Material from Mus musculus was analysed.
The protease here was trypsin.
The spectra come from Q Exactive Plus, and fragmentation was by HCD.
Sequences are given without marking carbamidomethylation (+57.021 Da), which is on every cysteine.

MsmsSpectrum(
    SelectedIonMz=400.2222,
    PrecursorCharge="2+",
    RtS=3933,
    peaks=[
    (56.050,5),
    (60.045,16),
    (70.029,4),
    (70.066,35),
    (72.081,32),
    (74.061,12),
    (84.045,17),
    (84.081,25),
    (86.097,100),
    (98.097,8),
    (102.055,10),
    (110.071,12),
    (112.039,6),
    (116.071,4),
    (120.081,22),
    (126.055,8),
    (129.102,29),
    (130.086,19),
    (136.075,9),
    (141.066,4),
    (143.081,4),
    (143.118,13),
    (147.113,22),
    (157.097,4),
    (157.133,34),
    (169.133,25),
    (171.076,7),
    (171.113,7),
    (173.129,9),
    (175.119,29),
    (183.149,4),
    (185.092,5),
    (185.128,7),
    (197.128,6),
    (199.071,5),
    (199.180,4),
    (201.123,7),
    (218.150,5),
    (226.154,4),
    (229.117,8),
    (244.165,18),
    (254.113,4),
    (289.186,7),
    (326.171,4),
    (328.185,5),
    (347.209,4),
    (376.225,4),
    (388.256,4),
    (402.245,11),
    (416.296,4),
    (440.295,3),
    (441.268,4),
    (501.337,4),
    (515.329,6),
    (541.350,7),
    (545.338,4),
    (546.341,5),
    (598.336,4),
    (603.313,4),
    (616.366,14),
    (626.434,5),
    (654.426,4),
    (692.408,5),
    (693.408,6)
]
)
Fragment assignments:
- y1, 147.11
- y2, 244.17
- y5, 603.31
- b2, 197.13
- b3, 326.17
- y1-H2O, 129.10
- y1-NH3, 130.09
- y2-H2O, 226.15
- a2, 169.13
- int VEV, 328.19
- immonium P, 70.07
- immonium V, 72.08
- immonium E-H2O, 84.05
- immonium K-NH3, 84.08
- immonium E, 102.06
Proposed peptide: (+26)-AVEVMPK
Chance of being right: 0.45
Neutral mass: 798.430 Da